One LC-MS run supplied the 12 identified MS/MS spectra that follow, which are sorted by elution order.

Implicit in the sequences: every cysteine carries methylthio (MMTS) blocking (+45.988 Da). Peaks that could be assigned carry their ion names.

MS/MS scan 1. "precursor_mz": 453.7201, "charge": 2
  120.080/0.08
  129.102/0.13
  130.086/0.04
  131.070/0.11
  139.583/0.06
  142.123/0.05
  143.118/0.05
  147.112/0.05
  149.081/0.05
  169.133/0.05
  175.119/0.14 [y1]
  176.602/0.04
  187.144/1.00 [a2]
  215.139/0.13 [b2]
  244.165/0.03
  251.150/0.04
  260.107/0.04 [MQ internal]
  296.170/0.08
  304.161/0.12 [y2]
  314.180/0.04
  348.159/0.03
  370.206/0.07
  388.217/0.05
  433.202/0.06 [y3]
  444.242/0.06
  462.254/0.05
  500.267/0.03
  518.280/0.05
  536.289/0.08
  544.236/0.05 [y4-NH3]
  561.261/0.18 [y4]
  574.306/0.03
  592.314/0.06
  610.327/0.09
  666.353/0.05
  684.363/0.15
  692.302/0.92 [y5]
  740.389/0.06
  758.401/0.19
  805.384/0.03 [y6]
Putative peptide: TIMQEER
Est. probability: 99%

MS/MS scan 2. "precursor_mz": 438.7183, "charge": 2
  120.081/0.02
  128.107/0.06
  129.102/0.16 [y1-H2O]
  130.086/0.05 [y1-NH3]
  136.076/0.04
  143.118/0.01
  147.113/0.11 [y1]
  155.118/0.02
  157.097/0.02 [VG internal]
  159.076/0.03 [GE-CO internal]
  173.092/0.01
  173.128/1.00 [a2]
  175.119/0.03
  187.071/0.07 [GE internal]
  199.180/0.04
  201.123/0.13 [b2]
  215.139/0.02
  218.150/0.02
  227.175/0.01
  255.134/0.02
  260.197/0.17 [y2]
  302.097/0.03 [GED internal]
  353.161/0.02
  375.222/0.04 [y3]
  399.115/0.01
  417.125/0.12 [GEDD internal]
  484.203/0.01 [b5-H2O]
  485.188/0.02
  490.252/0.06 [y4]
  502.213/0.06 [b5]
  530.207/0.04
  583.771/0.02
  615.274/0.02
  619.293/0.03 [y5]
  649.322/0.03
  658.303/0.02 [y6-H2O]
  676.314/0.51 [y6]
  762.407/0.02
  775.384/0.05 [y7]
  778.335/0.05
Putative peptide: TVGEDDLK
Est. probability: 99%

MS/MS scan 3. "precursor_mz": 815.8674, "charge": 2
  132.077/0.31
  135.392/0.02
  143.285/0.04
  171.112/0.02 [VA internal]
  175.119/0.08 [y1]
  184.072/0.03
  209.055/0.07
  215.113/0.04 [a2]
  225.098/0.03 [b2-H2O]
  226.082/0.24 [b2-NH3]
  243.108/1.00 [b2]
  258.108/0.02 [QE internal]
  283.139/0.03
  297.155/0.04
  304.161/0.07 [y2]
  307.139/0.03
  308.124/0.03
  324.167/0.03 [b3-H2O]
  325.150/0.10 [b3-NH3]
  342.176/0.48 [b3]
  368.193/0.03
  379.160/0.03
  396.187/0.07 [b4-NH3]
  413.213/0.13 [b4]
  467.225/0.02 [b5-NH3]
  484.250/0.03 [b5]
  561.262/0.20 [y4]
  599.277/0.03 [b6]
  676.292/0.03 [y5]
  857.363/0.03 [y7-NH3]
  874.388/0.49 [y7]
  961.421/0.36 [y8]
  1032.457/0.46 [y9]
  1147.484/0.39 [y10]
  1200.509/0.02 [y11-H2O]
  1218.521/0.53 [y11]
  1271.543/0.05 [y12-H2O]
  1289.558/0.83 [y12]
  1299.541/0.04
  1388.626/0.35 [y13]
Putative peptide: NQVAADASPTDQEER
Est. probability: 99%

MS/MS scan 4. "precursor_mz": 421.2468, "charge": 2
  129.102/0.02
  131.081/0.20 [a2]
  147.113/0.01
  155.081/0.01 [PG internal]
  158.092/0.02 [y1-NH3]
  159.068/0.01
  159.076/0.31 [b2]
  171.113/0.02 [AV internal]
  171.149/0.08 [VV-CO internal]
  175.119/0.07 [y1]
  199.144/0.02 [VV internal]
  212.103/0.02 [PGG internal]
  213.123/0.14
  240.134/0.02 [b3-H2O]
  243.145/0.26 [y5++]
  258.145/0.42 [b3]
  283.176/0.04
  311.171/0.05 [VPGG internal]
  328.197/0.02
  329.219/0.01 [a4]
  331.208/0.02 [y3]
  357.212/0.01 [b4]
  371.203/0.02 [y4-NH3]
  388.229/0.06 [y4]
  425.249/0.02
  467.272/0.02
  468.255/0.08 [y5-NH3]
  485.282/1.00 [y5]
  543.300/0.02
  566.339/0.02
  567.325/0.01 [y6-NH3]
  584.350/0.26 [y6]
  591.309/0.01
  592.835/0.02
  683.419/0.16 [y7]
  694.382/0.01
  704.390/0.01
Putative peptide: SAVVPGGVR
Est. probability: 99%

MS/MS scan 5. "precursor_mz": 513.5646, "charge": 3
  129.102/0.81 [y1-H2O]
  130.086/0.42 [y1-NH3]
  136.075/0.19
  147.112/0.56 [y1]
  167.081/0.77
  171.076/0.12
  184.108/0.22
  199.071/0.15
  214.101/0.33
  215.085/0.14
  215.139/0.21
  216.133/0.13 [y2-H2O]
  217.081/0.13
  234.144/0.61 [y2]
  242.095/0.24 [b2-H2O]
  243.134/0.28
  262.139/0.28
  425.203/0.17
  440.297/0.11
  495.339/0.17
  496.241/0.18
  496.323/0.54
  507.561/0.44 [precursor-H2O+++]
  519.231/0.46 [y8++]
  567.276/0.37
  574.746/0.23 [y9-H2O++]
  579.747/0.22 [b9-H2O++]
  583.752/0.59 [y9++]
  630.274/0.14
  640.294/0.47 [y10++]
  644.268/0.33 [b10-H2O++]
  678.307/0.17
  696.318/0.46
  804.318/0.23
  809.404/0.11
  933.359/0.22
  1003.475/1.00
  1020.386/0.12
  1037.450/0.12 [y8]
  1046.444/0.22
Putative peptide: QMLEMEREEESK
Est. probability: 90%

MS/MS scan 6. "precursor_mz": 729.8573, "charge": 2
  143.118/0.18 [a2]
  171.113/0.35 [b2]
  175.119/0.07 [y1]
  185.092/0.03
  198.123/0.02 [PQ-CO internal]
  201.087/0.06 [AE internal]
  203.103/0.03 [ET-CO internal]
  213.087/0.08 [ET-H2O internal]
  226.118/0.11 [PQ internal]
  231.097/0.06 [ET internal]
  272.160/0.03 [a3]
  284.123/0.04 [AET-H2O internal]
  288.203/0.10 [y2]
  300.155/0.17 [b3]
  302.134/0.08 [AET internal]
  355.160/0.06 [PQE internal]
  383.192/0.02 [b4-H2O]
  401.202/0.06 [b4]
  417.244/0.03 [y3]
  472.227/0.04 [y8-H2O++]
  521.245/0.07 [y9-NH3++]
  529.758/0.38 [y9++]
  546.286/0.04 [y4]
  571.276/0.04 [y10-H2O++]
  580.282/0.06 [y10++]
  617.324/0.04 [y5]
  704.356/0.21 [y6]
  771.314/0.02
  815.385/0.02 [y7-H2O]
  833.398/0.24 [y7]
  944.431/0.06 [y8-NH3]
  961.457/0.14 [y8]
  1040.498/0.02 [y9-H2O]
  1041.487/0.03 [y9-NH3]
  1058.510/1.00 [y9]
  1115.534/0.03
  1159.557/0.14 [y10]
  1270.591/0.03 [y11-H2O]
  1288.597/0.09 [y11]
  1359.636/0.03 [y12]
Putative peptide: VAETPQESAEEIR
Est. probability: 99%

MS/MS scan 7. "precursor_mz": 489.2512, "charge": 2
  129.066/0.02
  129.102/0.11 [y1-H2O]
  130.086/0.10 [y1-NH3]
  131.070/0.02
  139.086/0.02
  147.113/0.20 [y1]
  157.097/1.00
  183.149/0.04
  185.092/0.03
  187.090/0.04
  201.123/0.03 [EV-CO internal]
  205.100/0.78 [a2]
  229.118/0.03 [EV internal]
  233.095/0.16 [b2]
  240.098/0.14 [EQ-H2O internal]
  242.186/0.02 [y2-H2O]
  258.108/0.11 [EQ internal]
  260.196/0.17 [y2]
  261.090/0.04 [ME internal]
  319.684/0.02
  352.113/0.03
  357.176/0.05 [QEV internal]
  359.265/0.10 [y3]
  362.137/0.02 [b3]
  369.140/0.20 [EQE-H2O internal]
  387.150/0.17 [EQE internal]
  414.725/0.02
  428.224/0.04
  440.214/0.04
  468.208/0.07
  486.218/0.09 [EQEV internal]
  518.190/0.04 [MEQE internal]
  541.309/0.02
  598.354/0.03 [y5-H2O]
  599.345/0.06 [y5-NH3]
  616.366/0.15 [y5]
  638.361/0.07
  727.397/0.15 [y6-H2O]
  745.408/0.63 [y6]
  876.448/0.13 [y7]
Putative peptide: TMEQEVLK
Est. probability: 99%

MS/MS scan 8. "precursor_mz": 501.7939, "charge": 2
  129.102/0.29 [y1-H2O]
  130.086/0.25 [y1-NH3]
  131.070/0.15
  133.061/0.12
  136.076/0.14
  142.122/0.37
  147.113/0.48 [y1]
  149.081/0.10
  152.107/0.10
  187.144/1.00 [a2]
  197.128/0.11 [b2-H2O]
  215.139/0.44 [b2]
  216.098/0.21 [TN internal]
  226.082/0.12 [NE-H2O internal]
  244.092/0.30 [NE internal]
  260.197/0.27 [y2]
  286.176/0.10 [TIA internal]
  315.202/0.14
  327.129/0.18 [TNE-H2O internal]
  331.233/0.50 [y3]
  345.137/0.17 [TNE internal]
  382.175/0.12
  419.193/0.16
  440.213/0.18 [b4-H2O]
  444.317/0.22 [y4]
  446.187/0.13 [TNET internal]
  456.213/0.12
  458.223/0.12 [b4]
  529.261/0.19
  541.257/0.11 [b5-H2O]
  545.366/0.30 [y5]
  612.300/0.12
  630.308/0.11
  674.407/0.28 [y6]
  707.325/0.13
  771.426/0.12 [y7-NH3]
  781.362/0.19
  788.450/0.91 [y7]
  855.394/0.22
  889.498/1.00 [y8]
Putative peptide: ITNETIALK
Est. probability: 99%

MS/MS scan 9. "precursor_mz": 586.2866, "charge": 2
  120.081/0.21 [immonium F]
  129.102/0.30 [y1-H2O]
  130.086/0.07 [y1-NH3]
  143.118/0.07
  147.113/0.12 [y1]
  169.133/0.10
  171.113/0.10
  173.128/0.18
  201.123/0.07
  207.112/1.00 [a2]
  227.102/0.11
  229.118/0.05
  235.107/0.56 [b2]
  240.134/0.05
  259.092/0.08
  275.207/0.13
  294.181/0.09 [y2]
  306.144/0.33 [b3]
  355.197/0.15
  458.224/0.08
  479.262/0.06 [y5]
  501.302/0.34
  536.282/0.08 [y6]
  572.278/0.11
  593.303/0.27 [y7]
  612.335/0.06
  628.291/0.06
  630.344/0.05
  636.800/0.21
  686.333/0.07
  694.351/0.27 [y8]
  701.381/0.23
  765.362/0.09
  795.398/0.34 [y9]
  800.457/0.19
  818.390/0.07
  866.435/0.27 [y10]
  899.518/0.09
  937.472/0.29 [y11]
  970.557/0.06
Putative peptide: SFAATTGGGGAFK
Est. probability: 90%

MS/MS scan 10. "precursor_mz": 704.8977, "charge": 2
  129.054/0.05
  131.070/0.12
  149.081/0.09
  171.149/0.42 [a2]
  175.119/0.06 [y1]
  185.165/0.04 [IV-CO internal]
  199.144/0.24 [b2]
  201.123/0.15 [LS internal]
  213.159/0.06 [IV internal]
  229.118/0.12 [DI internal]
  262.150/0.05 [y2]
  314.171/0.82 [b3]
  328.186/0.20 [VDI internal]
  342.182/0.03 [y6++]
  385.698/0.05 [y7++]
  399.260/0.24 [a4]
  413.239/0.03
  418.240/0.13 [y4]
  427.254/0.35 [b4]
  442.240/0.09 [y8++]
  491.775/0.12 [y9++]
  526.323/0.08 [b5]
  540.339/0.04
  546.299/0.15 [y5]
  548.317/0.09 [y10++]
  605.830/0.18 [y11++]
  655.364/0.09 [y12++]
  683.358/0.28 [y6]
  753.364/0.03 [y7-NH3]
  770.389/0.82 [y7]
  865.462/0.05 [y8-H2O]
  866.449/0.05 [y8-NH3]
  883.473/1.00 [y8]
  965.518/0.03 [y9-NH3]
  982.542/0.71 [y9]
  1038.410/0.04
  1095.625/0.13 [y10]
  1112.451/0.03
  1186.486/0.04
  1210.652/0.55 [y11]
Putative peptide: VVDIVLSHQGVSR
Est. probability: 99%

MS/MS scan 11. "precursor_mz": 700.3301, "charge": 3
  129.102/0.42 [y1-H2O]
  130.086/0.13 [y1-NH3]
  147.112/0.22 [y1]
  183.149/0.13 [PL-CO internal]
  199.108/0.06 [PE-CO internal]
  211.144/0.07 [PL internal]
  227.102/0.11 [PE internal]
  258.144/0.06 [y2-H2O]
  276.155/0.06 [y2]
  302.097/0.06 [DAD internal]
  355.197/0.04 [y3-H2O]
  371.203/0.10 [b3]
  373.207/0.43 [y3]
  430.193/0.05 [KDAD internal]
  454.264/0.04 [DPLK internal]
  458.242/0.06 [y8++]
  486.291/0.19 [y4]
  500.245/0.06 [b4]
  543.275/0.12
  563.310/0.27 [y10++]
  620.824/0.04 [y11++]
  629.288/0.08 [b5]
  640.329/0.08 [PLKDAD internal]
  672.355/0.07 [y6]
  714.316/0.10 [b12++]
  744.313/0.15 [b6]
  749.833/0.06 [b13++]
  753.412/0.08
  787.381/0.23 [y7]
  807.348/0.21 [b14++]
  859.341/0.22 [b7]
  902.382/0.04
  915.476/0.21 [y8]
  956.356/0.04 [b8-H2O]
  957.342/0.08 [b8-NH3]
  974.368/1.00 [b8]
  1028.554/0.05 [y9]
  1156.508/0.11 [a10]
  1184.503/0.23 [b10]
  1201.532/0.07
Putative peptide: RVDEEDDDPLKDADLPEK
Est. probability: 99%

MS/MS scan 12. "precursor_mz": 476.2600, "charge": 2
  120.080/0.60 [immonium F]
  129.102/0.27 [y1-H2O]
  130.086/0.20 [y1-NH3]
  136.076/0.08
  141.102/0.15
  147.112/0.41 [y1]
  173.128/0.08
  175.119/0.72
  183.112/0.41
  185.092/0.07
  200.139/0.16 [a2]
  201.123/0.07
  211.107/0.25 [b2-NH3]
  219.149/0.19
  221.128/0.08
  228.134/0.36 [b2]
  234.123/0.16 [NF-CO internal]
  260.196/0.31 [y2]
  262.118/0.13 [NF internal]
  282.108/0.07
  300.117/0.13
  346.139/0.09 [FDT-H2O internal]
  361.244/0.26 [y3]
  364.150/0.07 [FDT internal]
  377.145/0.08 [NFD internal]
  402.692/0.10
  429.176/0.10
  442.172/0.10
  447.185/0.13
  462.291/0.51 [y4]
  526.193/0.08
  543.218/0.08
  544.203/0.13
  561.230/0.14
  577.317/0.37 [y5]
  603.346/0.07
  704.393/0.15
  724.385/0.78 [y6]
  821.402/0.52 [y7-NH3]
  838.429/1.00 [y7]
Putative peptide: INFDTTLK
Est. probability: 99%

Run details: The sample was prepared from Marchantia polymorpha. Proteins were proteolysed with trypsin. The instrument was Orbitrap Exploris 480, and the fragmentation method was HCD.